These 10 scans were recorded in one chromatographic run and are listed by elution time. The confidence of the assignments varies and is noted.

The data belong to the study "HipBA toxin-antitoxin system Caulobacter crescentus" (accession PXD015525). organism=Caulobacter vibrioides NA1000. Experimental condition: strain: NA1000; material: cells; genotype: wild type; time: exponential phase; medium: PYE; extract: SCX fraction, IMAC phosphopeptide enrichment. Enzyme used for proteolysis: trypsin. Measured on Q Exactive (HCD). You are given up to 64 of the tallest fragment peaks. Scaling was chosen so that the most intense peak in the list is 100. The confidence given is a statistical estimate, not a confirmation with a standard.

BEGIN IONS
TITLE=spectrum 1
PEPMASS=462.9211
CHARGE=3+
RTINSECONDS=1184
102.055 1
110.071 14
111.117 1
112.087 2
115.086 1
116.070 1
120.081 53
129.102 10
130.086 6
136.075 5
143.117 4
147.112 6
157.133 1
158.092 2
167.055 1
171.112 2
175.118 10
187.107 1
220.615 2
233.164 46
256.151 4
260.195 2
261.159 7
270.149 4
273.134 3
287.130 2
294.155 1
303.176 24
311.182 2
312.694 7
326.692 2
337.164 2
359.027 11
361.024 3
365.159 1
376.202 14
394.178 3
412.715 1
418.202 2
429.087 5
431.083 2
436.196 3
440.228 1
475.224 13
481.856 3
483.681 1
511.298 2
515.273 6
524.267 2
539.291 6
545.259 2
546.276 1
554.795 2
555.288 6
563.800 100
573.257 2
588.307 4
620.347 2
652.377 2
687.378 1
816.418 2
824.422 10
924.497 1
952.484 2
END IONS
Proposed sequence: FLPGREVLGDGAR - 0.99
Precursor mass error: -0.1 ppm
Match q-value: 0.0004
Protein: Mitochondrial-type Fe-S cluster assembly protein NFU (CCNA_00060, A0A0H3C5V1)
Fragment matches: [(102.055, "Imm-E"), (112.087, "Imm-R-NH3"), (120.081, "Imm-F"), (143.117, "int(LG-CO)"), (158.092, "y1-NH3"), (171.112, "int(LG)"), (175.118, "y1"), (233.164, "a2"), (261.159, "b2"), (303.176, "y3"), (311.182, "int(PGR)"), (376.202, "y11+++"), (418.202, "y4"), (475.224, "y5"), (515.273, "y10++"), (539.291, "int(PGREV)"), (554.795, "y11-H2O++"), (555.288, "y11-NH3++"), (563.800, "y11++"), (588.307, "y6"), (620.347, "y12++"), (652.377, "int(PGREVL)"), (687.378, "y7"), (816.418, "y8")]

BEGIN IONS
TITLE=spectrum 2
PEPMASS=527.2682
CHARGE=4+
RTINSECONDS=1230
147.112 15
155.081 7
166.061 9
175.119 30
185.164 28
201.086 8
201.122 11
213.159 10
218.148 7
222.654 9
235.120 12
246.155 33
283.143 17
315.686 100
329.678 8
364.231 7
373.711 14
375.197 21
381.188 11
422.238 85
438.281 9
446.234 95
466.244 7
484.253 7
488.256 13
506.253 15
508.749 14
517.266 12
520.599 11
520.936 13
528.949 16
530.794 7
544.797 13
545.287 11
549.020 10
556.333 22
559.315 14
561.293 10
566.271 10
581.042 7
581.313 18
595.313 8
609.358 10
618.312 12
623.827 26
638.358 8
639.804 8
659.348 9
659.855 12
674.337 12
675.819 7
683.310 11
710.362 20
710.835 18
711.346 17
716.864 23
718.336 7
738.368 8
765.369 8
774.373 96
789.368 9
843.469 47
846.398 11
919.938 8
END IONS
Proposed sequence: FRREGDITLTGADDIAEAR - 0.99
Precursor mass error: -3.1 ppm
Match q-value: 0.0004
Protein: Porphobilinogen deaminase (hemC, B8GXG1)
Fragment matches: [(175.119, "y1"), (246.155, "y2"), (375.197, "y3"), (381.188, "b6++"), (446.234, "y4"), (488.256, "b8++"), (544.797, "b9++"), (559.315, "y5"), (595.313, "b10++"), (623.827, "b11++"), (659.348, "b12++"), (659.855, "b12++ 13C"), (674.337, "y6"), (716.864, "b13++"), (765.369, "b14-H2O++"), (774.373, "b14++"), (789.368, "y7")]

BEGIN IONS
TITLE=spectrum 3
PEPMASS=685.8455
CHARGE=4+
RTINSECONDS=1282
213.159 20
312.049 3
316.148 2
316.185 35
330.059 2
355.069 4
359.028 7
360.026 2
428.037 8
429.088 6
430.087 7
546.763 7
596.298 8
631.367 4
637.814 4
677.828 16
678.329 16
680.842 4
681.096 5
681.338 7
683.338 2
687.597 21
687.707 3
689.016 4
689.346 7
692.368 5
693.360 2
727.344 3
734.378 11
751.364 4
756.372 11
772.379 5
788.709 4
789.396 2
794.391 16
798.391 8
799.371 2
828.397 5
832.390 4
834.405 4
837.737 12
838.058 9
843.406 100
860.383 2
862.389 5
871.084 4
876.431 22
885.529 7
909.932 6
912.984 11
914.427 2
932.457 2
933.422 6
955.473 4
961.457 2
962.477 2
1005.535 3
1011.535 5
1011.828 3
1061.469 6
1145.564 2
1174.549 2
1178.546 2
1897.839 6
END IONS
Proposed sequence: IVFNSDRGGQAQIYVMNTDGSGVRR - 0.90
Precursor mass error: +0.7 ppm
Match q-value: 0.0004
Protein: Tol-Pal system protein TolB (tolB, Q9A3H4)
Fragment matches: [(213.159, "b2"), (316.185, "y6++"), (546.763, "y10++"), (596.298, "y11++"), (631.367, "y6"), (677.828, "y12++"), (678.329, "y12++ 13C"), (681.338, "precursor-H2O++++"), (689.016, "y19+++"), (689.346, "y19+++ 13C"), (734.378, "y13++"), (756.372, "y21+++"), (789.396, "y14-H2O++"), (794.391, "y22+++"), (798.391, "y14++"), (843.406, "y23+++"), (876.431, "y24+++"), (1145.564, "b11"), (1174.549, "y11-NH3")]

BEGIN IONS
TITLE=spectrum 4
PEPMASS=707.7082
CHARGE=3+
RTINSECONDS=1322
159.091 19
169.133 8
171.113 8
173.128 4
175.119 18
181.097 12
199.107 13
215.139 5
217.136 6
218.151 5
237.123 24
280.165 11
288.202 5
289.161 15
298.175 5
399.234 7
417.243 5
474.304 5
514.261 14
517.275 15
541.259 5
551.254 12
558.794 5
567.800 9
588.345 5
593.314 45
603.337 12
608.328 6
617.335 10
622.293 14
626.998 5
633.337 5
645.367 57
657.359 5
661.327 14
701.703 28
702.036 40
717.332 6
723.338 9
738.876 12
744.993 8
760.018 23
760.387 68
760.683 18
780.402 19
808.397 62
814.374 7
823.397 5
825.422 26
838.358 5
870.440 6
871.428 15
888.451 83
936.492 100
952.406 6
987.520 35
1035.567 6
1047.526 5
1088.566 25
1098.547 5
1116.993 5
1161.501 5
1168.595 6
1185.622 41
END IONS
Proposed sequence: LERDFFKPTVQDGNSVLR - 0.99
Precursor mass error: +0.6 ppm
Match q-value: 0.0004
Protein: 2-oxoglutarate-dependent ethylene/succinate-forming enzyme (CCNA_00200, A0A0H3C4P2)
Fragment matches: [(171.113, "int(PT-CO)"), (175.119, "y1"), (181.097, "int(PT-H2O)"), (199.107, "int(PT)"), (215.139, "a2"), (280.165, "int(PTV-H2O)"), (288.202, "y2"), (298.175, "int(PTV)"), (399.234, "b3"), (474.304, "y4"), (514.261, "b4"), (517.275, "b8++"), (541.259, "int(PTVQD)"), (558.794, "b9-H2O++"), (567.800, "b9++"), (588.345, "y5"), (593.314, "y11++"), (608.328, "b10-H2O++"), (617.335, "b10++"), (626.998, "y16+++"), (633.337, "a5"), (645.367, "y6"), (657.359, "y12++"), (661.327, "b5"), (701.703, "precursor-H2O+++"), (702.036, "precursor-NH3+++"), (738.876, "b12++"), (760.387, "y7"), (780.402, "a6"), (808.397, "b6"), (870.440, "y8-H2O"), (871.428, "y8-NH3"), (888.451, "y8"), (936.492, "b7"), (987.520, "y9"), (1088.566, "y10"), (1168.595, "y11-NH3"), (1185.622, "y11")]

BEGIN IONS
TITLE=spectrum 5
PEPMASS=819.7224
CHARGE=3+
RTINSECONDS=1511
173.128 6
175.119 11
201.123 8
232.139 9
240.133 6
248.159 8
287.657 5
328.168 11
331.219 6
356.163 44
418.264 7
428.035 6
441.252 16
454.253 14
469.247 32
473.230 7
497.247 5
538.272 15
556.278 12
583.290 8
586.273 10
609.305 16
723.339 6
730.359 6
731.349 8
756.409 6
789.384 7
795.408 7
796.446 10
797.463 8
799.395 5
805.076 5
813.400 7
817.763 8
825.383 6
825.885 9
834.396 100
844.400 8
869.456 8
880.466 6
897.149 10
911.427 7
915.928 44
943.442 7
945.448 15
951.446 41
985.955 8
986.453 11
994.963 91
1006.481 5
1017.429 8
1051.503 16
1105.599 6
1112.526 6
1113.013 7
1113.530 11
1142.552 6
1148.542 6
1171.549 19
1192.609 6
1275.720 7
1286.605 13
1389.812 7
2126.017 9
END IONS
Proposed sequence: (pyro)-QMLLSAYPQRDPETNFEHAAR - 0.99
Precursor mass error: -3.6 ppm
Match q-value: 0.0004
Protein: NAD(P)H:FMN oxidoreductase family protein (CCNA_01516, A0A0H3C7J6)
Fragment matches: [(173.128, "int(LS-CO)"), (175.119, "y1"), (201.123, "int(LS)"), (328.168, "a3"), (356.163, "b3"), (441.252, "a4"), (454.253, "y4"), (469.247, "b4"), (473.230, "y8++"), (497.247, "int(PQRD)"), (538.272, "b5-H2O"), (556.278, "b5"), (583.290, "y5"), (586.273, "y10++"), (609.305, "b6-H2O"), (723.339, "int(PQRDPE)"), (730.359, "y6"), (825.383, "y14-H2O++"), (825.885, "y14-NH3++"), (834.396, "y14++"), (844.400, "y7"), (915.928, "y15++"), (945.448, "y8"), (951.446, "y16++"), (985.955, "y17-H2O++"), (986.453, "y17-NH3++"), (994.963, "y17++"), (1051.503, "y18++"), (1171.549, "y10"), (1286.605, "b11")]

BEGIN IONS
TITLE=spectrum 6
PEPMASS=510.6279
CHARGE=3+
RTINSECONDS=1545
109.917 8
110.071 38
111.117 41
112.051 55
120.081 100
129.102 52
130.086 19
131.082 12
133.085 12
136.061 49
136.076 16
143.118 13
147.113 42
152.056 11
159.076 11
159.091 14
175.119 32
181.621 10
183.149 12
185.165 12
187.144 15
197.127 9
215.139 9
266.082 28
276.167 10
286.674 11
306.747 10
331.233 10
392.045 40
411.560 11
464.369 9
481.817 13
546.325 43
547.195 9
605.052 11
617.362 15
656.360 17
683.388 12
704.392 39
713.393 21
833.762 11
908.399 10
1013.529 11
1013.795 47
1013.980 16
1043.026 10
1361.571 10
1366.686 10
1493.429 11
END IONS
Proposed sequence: KLWLDGLSASQIAK - 0.90
Precursor mass error: +0.4 ppm
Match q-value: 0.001
Protein: Cell cycle regulatory protein GcrA (gcrA, A0A0H3C9J4)
Fragment matches: [(129.102, "y1-H2O"), (130.086, "y1-NH3"), (147.113, "y1"), (159.091, "Imm-W"), (331.233, "y3"), (546.325, "y5"), (617.362, "y6"), (704.392, "y7"), (713.393, "b6")]

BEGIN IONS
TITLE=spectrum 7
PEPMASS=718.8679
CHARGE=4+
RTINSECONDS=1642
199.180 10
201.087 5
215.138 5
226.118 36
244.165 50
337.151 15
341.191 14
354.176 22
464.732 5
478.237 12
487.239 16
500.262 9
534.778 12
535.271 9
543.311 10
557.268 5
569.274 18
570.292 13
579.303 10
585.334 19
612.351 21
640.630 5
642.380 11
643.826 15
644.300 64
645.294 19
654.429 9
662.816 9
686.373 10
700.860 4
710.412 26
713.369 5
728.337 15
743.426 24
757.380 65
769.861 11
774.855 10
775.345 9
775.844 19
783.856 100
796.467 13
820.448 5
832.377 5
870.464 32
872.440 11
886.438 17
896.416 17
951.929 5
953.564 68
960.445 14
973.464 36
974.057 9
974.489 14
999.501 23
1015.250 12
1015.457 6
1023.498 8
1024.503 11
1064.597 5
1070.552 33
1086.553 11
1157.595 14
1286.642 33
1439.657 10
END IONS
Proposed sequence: TRVLDWDHNWDQPQQPLTVLADPK - 0.99
Precursor mass error: +4.2 ppm
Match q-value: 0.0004
Protein: Glucosylceramidase (CCNA_01833, A0A0H3C8X1)
Fragment matches: [(244.165, "y2"), (354.176, "int(QPQ)"), (543.311, "y5"), (569.274, "b9++"), (585.334, "b5"), (640.630, "b15+++"), (642.380, "y6"), (743.426, "y7"), (774.855, "b12-H2O++"), (775.345, "b12-NH3++"), (783.856, "b12++"), (832.377, "b13++"), (872.440, "y22+++"), (886.438, "b7"), (896.416, "b14++"), (951.929, "b15-NH3++"), (953.564, "y9"), (960.445, "b15++"), (1023.498, "b8"), (1064.597, "y10-NH3")]

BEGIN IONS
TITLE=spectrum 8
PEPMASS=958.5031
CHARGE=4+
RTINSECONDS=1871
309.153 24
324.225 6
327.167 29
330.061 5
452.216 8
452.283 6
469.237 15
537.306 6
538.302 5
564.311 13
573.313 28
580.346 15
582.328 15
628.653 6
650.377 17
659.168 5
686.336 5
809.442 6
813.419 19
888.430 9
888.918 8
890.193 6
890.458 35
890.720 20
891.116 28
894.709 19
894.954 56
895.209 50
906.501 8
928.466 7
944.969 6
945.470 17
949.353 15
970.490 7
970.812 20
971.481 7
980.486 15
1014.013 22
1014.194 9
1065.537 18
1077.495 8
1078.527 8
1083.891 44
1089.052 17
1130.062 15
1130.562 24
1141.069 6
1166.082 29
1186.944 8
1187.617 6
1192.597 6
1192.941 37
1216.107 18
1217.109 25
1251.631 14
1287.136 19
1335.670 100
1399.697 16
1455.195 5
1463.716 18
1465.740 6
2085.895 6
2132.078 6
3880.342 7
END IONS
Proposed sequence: AALPAGTPLIQQPAATAEGLALYLERHPEYDVGAGGGR - 0.90
Precursor mass error: +2.1 ppm
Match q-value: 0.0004
Protein: Glutamate racemase (murI, A0A0H3CCL4)
Fragment matches: [(327.167, "int(PAGT)"), (452.283, "int(PLIQ)"), (537.306, "int(PAGTPL)"), (564.311, "b7-H2O"), (573.313, "y7"), (580.346, "int(PLIQQ)"), (582.328, "b7"), (888.430, "y16++"), (894.709, "y35++++"), (894.954, "y35++++ 13C"), (895.209, "y35++++ 13C2"), (944.969, "y17++"), (971.481, "y18-H2O++"), (980.486, "y18++"), (1065.537, "y20++"), (1077.495, "y11"), (1083.891, "y31+++"), (1130.062, "y21++"), (1130.562, "y21++ 13C"), (1192.597, "y35+++"), (1216.107, "y23++"), (1251.631, "y24++"), (1287.136, "y25++"), (1335.670, "y26++"), (1399.697, "y27++"), (1455.195, "y28-NH3++"), (1463.716, "y28++")]

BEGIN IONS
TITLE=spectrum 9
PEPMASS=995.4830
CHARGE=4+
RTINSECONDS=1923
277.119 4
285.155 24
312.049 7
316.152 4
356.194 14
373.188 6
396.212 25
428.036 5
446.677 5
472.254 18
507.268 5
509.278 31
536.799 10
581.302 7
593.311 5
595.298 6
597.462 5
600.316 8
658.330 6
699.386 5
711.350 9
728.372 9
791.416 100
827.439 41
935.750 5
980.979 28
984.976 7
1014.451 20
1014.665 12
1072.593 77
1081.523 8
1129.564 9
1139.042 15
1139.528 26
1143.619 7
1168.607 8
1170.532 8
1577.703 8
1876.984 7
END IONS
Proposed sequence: VQGAPQFVWATFEQIDNSPDEAGGGFSAPALPANPHQK - 0.90
Precursor mass error: +1.4 ppm
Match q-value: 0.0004
Protein: Cytochrome c family protein (CCNA_00593, A0A0H3C5U3)
Fragment matches: [(277.119, "int(FE)"), (285.155, "b3"), (356.194, "b4"), (373.188, "int(PQF)"), (396.212, "y7++"), (472.254, "int(PQFV)"), (509.278, "y4"), (536.799, "y10++"), (581.302, "b6"), (658.330, "int(PQFVW)"), (711.350, "b7-NH3"), (728.372, "b7"), (791.416, "y7"), (827.439, "b8"), (980.979, "y20++"), (1072.593, "y10"), (1081.523, "y22++"), (1139.042, "y23++"), (1143.619, "y11")]

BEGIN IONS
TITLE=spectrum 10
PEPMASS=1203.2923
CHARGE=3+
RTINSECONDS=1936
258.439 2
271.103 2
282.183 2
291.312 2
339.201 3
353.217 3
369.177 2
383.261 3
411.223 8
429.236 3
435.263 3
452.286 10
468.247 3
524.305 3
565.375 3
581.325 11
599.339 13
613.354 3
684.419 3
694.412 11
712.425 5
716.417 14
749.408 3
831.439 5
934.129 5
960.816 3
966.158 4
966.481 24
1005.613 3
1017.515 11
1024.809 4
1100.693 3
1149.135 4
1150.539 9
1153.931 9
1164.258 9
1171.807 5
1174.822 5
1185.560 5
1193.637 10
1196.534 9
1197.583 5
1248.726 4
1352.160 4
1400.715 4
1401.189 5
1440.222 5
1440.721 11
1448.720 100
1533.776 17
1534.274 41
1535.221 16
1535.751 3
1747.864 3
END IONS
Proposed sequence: VLESIGLPPPAAAMLAQSDVGAAQGGLFDDGRQLSR - 0.60
Fragment matches: [(411.223, "b4-H2O"), (429.236, "b4"), (524.305, "b5-H2O"), (581.325, "b6-H2O"), (599.339, "b6"), (694.412, "b7-H2O"), (712.425, "b7"), (716.417, "y6"), (831.439, "y7"), (1440.222, "y29-NH3++"), (1440.721, "y29-NH3++ 13C"), (1448.720, "y13"), (1533.776, "y31++"), (1534.274, "y31++ 13C")]